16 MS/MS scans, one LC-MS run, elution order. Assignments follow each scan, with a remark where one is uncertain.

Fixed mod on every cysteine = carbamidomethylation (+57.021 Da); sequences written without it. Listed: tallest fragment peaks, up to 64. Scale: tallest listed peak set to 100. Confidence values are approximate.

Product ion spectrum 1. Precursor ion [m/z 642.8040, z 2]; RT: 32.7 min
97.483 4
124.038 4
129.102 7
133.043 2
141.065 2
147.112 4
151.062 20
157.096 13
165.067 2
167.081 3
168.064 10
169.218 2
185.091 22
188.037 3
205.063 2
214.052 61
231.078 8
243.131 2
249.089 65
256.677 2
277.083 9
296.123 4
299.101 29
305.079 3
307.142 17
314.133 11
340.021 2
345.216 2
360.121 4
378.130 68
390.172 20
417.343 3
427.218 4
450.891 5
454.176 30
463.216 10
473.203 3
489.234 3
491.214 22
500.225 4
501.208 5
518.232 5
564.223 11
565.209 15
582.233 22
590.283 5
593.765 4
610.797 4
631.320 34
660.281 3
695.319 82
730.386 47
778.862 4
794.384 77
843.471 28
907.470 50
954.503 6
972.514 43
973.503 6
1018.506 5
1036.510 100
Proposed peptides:
* TM(+15.99)ELVLQM(+15.99)CK (0.99)
Matched intensity: 78%
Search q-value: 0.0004
Assigned peaks:
| m/z | ion |
|---|---|
| 129.102 | y1-H2O |
| 133.043 | immonium C(cam) |
| 147.112 | y1 |
| 185.091 | b2-CH4SO |
| 231.078 | b2-H2O |
| 243.131 | internal EL |
| 249.089 | b2 |
| 277.083 | internal M(+15.99)E |
| 307.142 | y2 |
| 314.133 | b3-CH4SO |
| 360.121 | b3-H2O |
| 378.130 | b3 |
| 427.218 | b4-CH4SO |
| 454.176 | y3 |
| 463.216 | a4 |
| 473.203 | b4-H2O |
| 489.234 | internal M(+15.99)ELV |
| 491.214 | b4 |
| 564.223 | y4-H2O |
| 565.209 | y4-NH3 |
| 582.233 | y4 |
| 590.283 | b5 |
| 610.797 | p-CH4SO^2+ |
| 631.320 | y5-CH4SO |
| 695.319 | y5 |
| 730.386 | y6-CH4SO |
| 794.384 | y6 |
| 843.471 | y7-CH4SO |
| 907.470 | y7 |
| 972.514 | y8-CH4SO |
| 1018.506 | y8-H2O |
| 1036.510 | y8 |

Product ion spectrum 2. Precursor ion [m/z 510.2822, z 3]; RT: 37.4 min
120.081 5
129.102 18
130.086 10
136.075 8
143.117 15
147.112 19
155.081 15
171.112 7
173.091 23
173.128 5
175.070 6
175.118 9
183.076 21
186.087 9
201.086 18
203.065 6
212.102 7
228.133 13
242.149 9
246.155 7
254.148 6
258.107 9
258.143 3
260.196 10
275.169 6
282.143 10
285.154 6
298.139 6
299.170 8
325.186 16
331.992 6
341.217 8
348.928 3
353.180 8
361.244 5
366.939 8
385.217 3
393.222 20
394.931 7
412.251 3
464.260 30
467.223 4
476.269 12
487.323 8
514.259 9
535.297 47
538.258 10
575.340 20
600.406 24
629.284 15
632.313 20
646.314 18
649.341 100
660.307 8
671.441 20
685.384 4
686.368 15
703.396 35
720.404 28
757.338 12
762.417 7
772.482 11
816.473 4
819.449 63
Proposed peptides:
* KGQAEDQTALNLIK (0.99)
Matched intensity: 18%
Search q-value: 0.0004
Assigned peaks:
| m/z | ion |
|---|---|
| 129.102 | y1-H2O |
| 130.086 | y1-NH3 |
| 147.112 | y1 |
| 260.196 | y2 |
| 385.217 | b4 |
| 487.323 | y4 |
| 514.259 | b5 |
| 600.406 | y5 |
| 629.284 | b6 |
| 671.441 | y6 |
| 757.338 | b7 |
| 772.482 | y7 |
Looks chimeric with: EAGLNAAFAR, 2+, precursor 510.27. Ions: y1 175.118, b2 201.086, y2 246.155, b3 258.107, y3 393.222, y4 464.260, y5 535.297, y6 649.341, y7 762.417

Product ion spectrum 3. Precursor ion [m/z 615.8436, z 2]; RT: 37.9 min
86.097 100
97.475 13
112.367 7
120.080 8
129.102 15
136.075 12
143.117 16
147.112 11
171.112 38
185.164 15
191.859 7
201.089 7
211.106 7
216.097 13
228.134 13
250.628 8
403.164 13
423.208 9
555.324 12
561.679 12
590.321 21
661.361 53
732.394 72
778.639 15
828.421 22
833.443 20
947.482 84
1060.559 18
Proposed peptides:
* AVINTAAASSLGR (0.99)
Matched intensity: 70%
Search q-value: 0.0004
Assigned peaks:
| m/z | ion |
|---|---|
| 86.097 | immonium L/I |
| 143.117 | a2 |
| 171.112 | b2 |
| 216.097 | internal NT |
| 228.134 | internal IN |
| 590.321 | y6 |
| 661.361 | y7 |
| 732.394 | y8 |
| 833.443 | y9 |
| 947.482 | y10 |
| 1060.559 | y11 |

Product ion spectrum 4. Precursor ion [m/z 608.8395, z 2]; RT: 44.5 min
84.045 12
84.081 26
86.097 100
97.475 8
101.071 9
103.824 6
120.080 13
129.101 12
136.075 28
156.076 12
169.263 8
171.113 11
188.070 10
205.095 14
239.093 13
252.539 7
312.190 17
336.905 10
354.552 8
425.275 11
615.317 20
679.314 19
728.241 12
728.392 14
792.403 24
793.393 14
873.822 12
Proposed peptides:
* TPILLGATAGM(+15.99)R (0.90)
Matched intensity: 45%
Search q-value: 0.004
Assigned peaks:
| m/z | ion |
|---|---|
| 86.097 | immonium L/I |
| 171.113 | a2 |
| 312.190 | b3 |
| 425.275 | b4 |
| 615.317 | y7-CH4SO |
| 679.314 | y7 |
| 792.403 | y8 |

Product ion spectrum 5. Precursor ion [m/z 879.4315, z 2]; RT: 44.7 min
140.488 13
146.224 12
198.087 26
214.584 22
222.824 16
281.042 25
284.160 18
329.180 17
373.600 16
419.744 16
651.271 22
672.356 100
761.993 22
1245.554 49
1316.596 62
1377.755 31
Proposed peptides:
* GSALLASNDQEPELGEK (0.90)
Matched intensity: 54%
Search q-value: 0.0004
Assigned peaks:
| m/z | ion |
|---|---|
| 198.087 | b3-H2O |
| 329.180 | b4 |
| 672.356 | y6 |
| 1245.554 | y11 |
| 1316.596 | y12 |

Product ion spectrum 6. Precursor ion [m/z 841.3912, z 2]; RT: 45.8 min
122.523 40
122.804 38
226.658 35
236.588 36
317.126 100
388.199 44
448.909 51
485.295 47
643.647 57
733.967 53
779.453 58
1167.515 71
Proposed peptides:
* MGQVVEADNLGEEYK (0.60)
Assigned peaks:
| m/z | ion |
|---|---|
| 317.126 | b3 |
| 1167.515 | y10 |

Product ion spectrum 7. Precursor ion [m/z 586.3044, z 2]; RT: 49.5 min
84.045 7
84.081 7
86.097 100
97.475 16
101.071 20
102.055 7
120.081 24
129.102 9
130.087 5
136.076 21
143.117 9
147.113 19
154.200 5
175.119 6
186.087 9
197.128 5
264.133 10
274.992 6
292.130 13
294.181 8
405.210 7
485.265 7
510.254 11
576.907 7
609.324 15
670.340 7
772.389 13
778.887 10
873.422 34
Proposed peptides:
* GAGLTYVSEFK (0.99)
Matched intensity: 67%
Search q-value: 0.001
Assigned peaks:
| m/z | ion |
|---|---|
| 84.045 | immonium E-H2O |
| 84.081 | immonium K-NH3 |
| 86.097 | immonium L/I |
| 101.071 | a2 |
| 102.055 | immonium E |
| 120.081 | immonium F |
| 129.102 | y1-H2O |
| 130.087 | y1-NH3 |
| 136.076 | immonium Y |
| 147.113 | y1 |
| 186.087 | b3 |
| 294.181 | y2 |
| 405.210 | y3-H2O |
| 510.254 | y4 |
| 609.324 | y5 |
| 772.389 | y6 |

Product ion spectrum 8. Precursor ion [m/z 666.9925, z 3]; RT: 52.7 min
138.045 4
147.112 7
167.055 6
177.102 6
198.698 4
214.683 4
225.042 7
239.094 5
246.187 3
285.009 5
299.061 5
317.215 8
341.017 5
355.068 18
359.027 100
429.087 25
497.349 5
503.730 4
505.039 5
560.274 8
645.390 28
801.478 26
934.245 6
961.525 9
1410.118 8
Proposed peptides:
* GFM(+15.99)TLQAGDTCGVTQVAVK (0.90)
Matched intensity: 24%
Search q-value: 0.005
Assigned peaks:
| m/z | ion |
|---|---|
| 147.112 | y1 |
| 177.102 | a2 |
| 317.215 | y3 |
| 645.390 | y6 |
| 801.478 | y8 |

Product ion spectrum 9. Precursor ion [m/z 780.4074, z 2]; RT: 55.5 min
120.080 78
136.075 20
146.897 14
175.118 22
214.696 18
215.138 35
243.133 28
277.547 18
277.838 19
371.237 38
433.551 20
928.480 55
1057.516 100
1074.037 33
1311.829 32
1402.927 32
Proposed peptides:
* EIFLEESNVQPVR (0.90)
Matched intensity: 63%
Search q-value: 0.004
Assigned peaks:
| m/z | ion |
|---|---|
| 120.080 | immonium F |
| 175.118 | y1 |
| 215.138 | a2 |
| 243.133 | b2 |
| 371.237 | y3 |
| 928.480 | y8 |
| 1057.516 | y9 |

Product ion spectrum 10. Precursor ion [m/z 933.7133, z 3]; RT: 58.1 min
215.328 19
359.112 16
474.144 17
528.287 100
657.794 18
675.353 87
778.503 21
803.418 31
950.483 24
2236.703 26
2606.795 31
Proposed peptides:
* DENDQFNDNNGNDDNQFQFPQQR (0.60)
Assigned peaks:
| m/z | ion |
|---|---|
| 474.144 | b4 |
| 528.287 | y4 |
| 675.353 | y5 |
| 803.418 | y6 |
| 950.483 | y7 |

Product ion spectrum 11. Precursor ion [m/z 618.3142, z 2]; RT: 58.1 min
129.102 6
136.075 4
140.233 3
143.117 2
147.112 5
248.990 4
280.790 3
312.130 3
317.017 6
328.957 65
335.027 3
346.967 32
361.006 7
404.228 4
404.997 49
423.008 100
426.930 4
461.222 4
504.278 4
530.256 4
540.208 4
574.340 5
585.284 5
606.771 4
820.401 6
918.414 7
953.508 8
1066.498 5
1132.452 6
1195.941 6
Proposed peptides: unassigned

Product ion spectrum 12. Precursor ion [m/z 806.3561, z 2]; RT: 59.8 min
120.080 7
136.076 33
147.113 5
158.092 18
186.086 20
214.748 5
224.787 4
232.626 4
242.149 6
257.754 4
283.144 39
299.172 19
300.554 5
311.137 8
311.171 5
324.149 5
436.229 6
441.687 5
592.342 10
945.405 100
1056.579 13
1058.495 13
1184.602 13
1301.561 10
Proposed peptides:
* YFENLGSSYDFNR (0.75)
Assigned peaks:
| m/z | ion |
|---|---|
| 120.080 | immonium F |
| 136.076 | immonium Y |
| 158.092 | y1-NH3 |
| 283.144 | a2 |
| 311.137 | b2 |
| 436.229 | y3 |
| 945.405 | y8 |
| 1058.495 | y9 |
| 1301.561 | y11 |

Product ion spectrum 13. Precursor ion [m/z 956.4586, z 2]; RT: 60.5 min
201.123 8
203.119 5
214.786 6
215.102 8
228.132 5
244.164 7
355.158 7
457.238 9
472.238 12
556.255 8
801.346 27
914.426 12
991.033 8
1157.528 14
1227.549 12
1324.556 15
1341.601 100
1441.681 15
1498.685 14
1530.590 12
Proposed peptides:
* VDVTGVNANQINDDYFK (0.90)
Matched intensity: 69%
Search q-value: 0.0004
Assigned peaks:
| m/z | ion |
|---|---|
| 201.123 | internal VT |
| 215.102 | b2 |
| 228.132 | internal IN |
| 457.238 | y3 |
| 472.238 | b5 |
| 801.346 | y6 |
| 914.426 | y7 |
| 1227.549 | y10 |
| 1324.556 | y11-NH3 |
| 1341.601 | y11 |

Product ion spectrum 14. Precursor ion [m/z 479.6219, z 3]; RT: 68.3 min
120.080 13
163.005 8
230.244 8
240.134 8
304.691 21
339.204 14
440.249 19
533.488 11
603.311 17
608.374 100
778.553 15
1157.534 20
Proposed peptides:
* TPAAVYILPPGPLK (0.60)
Assigned peaks:
| m/z | ion |
|---|---|
| 240.134 | internal PAA |
| 304.691 | y6^2+ |
| 339.204 | internal PAAV |
| 440.249 | b5 |
| 603.311 | b6 |
| 608.374 | y6 |

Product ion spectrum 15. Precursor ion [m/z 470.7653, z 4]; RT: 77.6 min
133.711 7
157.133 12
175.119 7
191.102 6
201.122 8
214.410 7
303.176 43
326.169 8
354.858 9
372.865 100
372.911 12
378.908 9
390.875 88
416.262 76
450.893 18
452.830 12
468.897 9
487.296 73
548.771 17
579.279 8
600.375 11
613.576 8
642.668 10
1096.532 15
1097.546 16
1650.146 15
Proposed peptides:
* LKDHYNPIDIALAIAGR (0.90)
Matched intensity: 42%
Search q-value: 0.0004
Assigned peaks:
| m/z | ion |
|---|---|
| 175.119 | y1 |
| 303.176 | y3 |
| 326.169 | internal PID |
| 416.262 | y4 |
| 487.296 | y5 |
| 548.771 | b9^2+ |
| 600.375 | y6 |
| 1096.532 | b9 |

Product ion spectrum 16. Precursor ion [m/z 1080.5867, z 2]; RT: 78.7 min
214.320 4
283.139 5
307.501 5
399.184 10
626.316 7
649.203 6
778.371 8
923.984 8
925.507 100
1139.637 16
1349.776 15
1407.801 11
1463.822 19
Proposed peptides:
* GQPVSDLGGPITIPVGPETLGR (0.60)
Assigned peaks:
| m/z | ion |
|---|---|
| 283.139 | b3 |
| 399.184 | internal PVSD |
| 925.507 | y9 |
| 1139.637 | y11 |
| 1349.776 | y13 |
| 1463.822 | y15 |

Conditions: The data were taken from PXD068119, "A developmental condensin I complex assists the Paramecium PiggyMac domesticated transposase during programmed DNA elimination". The analysed material came from Paramecium tetraurelia. The study asks how the Paramecium PiggyMac (Pgm) domesticated transposase and its PgmL partners are targeted during programmed DNA elimination. Proximity labelling proteomes of Pgm and PgmL4a revealed condensin I subunits, and immunoprecipitations of a developmental condensin tested its physical links to the cleavage machinery. The digesting enzyme was trypsin. Instrument | timsTOF Pro 2.